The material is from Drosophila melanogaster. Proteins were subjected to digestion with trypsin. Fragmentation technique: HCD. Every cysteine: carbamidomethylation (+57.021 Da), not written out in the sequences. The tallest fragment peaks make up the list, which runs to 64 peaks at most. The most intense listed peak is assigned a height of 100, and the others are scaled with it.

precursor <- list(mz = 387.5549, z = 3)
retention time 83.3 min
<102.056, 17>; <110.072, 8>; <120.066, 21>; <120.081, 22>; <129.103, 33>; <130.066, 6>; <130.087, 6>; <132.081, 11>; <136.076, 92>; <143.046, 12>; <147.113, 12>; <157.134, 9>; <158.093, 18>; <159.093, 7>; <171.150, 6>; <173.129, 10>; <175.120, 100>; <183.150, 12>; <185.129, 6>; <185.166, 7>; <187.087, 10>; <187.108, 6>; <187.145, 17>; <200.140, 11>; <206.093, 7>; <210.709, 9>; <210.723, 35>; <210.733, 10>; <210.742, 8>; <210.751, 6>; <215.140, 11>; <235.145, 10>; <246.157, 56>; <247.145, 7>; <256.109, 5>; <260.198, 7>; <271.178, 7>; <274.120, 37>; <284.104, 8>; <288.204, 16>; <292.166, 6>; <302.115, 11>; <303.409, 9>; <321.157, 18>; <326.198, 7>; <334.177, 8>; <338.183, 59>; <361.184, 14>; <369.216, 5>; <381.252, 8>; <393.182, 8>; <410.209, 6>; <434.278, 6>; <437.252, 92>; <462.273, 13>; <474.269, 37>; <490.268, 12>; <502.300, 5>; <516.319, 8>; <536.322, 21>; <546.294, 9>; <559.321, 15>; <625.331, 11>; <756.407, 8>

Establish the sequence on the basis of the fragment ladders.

The precursor ion at m/z 387.5549 carries charge 3+, so its neutral mass is 1159.643 Da.

y ladder, read from the C-terminal end, beginning with water plus a proton (19.018):
y1 175.120: +156.102 = R
y2 338.183: +163.063 = Y
y3 437.252: +99.069 = V
y4 536.322: +99.070 = V
y6 756.407: +220.085 = a mass that would fit G + Y
Gap from the last y ion to MH+: 404.24 = a gap, left open

b ladder, read from the N-terminal end, beginning with a proton (1.007):
b2 292.166: +291.159 = a mass that would fit K + Y
b4 462.273: +170.107 = a mass that would fit A + V, or G + L/I
b5 625.331: +163.058 = Y

From b 292.166, y 756.407 and the neutral mass: 113.08 = L/I
From b 462.273, y 756.407 and the neutral mass: 57.02 = G

These singly charged ions give only part of the sequence: [gap 291.159]LGYVVYR. Mass does not tell L from I, so L stands for either.

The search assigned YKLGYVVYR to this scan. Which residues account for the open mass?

- YK: calculated 291.158, observed 291.159
Whole peptide: calculated 1159.639 Da, measured 1159.643.

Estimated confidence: high, 99%
Fragment assignments:
175.120 → y1
338.183 → y2
437.252 → y3
536.322 → y4
756.407 → y6
292.166 → b2
462.273 → b4
625.331 → b5
158.093 → y1-NH3
321.157 → y2-NH3
434.278 → a4
334.177 → internal LGY
136.076 → immonium Y